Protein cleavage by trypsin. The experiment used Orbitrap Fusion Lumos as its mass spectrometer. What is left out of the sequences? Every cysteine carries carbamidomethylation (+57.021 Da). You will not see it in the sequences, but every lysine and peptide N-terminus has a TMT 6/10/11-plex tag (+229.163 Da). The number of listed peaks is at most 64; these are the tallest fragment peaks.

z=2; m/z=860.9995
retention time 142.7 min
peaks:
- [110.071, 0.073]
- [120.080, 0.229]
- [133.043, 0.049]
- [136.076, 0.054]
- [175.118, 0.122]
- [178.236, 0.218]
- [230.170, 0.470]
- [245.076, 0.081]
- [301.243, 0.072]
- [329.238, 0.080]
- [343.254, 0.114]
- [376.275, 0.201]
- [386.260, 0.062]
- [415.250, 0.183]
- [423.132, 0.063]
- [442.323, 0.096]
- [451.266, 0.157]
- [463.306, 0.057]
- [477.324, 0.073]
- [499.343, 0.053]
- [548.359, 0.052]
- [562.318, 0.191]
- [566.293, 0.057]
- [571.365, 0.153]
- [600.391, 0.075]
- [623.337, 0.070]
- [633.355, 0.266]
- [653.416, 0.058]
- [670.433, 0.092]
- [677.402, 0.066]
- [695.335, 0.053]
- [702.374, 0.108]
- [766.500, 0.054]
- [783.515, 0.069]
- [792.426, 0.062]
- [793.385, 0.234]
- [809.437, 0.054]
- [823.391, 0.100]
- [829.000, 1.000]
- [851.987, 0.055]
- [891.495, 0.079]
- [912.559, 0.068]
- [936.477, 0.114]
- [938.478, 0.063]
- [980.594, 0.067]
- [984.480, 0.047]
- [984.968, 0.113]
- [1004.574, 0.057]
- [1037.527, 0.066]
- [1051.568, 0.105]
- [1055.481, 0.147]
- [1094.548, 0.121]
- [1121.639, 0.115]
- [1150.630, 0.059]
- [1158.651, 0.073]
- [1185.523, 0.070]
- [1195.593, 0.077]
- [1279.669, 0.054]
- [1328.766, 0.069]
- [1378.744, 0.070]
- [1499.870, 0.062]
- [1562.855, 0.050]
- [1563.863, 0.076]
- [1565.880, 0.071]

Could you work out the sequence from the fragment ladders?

In neutral form, the 2+ precursor at m/z 860.9995 has a mass of 1719.984 Da.

y series, C-terminal end first, starting from the mass of water plus a proton (19.018):
y1 376.275: +357.257 = K(+229.16)
y2 463.306: +87.031 = S
y3 623.337: +160.031 = C(+57.02)
y5 809.437: +186.100 = perhaps S + V (order unknown)
y6 938.478: +129.041 = E
y7 1051.568: +113.090 = L/I
y8 1150.630: +99.062 = V
y9 1279.669: +129.039 = E
y10 1378.744: +99.075 = V
Last y ion to MH+: 342.25 = L/I with the terminal +229.16

For the b series, read from the N-terminus and start from a proton (1.007):
b1 343.254: +342.247 = L/I with the terminal +229.16
b2 442.323: +99.069 = V
b3 571.365: +129.042 = E
b4 670.433: +99.068 = V
b5 783.515: +113.082 = L/I
b6 912.559: +129.044 = E

Partial sequence: LVEVLE(186.100 Da)CSK. Mass does not tell L from I, so L stands for either.

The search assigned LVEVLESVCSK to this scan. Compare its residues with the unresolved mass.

Gap 186.100 -> SV (186.100)
Whole peptide: calculated 1719.985 Da, measured 1719.984.

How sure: 99%
Peak labels: imm C(cam) (133.043), tag ion (230.170), b1 (343.254), y1 (376.275), b2 (442.323), y2 (463.306), b3 (571.365), y3 (623.337), b4 (670.433), b5 (783.515), y5 (809.437), p-H2O++ (851.987), b6 (912.559), y6 (938.478), y7 (1051.568), y8 (1150.630), y9 (1279.669), y10 (1378.744)